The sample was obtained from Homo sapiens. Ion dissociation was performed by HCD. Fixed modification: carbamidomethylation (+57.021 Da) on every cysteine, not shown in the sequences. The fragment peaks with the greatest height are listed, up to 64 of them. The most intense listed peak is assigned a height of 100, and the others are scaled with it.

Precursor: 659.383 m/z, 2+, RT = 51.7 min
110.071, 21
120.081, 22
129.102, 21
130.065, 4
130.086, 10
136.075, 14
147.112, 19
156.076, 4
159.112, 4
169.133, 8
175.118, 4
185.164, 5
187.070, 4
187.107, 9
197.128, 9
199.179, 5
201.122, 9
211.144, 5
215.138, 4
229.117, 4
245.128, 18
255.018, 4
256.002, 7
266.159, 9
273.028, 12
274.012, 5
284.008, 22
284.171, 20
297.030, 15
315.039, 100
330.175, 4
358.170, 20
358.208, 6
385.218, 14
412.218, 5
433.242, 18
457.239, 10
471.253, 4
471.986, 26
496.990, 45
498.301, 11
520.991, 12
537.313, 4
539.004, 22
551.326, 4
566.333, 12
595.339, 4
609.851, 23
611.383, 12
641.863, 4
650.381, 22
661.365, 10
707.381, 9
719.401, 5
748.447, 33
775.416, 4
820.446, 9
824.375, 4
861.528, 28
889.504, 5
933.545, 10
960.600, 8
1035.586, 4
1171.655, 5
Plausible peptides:
#1 VSGNVLHILTHK [99%]
PTMs: none
Calculated monoisotopic mass: 1316.7565 Da
Explained intensity: 41%
Backbone bonds with an ion: 10 of 11
Source protein: 5'-AMP-activated protein kinase subunit gamma-3 (PRKAG3, Q9UGI9)
Protein positions: 314-325
Neutral mass: 1316.751 Da
Order not shown by the fragments: G3-N4
Annotated peaks:
147.112  y1
284.171  y2
385.218  y3
498.301  y4
611.383  y5
748.447  y6
861.528  y7
960.600  y8
566.333  y10^2
609.851  y11^2
187.107  b2
358.170  b4
457.239  b5
707.381  b7
933.545  b9
1171.655  b11
129.102  y1-18
130.086  y1-17
266.159  y2-18
159.112  a2
330.175  a4
650.381  p-18^2
110.071  Imm-H